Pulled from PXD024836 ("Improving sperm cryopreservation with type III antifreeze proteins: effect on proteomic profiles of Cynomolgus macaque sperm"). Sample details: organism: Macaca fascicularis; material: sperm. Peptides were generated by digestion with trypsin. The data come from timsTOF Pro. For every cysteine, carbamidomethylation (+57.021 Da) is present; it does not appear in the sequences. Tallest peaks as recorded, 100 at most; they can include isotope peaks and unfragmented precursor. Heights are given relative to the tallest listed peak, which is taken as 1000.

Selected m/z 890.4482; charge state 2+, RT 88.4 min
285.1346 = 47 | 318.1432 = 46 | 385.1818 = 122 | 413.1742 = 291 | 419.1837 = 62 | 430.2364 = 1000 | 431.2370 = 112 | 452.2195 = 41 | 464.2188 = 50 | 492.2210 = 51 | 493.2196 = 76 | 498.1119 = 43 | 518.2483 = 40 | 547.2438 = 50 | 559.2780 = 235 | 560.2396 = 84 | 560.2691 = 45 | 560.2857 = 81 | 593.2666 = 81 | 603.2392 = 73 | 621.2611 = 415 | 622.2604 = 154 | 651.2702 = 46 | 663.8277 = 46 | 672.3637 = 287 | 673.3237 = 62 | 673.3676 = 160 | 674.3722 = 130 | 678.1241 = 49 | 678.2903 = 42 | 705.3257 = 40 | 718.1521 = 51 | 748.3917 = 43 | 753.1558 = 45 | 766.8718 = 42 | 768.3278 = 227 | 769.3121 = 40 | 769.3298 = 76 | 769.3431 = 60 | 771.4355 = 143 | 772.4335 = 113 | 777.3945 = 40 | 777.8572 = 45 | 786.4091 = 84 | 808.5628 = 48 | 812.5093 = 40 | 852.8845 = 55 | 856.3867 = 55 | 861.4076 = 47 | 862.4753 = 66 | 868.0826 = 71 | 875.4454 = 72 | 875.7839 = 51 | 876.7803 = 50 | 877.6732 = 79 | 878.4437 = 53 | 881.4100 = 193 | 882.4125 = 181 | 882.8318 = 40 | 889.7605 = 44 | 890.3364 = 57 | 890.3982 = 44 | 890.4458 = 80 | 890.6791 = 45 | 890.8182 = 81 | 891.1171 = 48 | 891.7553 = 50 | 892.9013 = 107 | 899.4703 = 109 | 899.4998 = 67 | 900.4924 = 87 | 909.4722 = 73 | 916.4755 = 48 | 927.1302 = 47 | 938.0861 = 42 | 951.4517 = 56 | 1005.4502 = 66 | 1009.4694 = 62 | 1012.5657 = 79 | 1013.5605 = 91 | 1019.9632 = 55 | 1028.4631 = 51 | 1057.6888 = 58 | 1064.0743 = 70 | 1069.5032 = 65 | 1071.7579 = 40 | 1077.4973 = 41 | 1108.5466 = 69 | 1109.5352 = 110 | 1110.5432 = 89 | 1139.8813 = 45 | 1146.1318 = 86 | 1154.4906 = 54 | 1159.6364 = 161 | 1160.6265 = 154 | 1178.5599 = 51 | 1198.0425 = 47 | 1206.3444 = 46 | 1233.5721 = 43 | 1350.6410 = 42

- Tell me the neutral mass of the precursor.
  It is 1778.882 Da, since (m/z − 1.00728) × 2 gives that value.

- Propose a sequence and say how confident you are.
  #1 (pyro)-QPPWEFLQVLEPGTR	high

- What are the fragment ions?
  430.2364 [y4]; 431.2370 [y4 isotope]; 492.2210 [b4]; 559.2780 [y5]; 560.2857 [y5 isotope]; 593.2666 [a5]; 621.2611 [b5]; 622.2604 [b5 isotope]; 672.3637 [y6]; 673.3237 [internal PWEFL]; 673.3676 [y6 isotope]; 674.3722 [y6 2nd isotope]; 768.3278 [b6]; 769.3298 [b6 isotope]; 771.4355 [y7]; 772.4335 [y7 isotope]; 777.3945 [y13-H2O++]; 786.4091 [y13++]; 881.4100 [b7]; 882.4125 [b7 isotope]; 890.4458 [p++]; 1009.4694 [b8]; 1012.5657 [y9]; 1013.5605 [y9 isotope]; 1108.5466 [b9]; 1159.6364 [y10]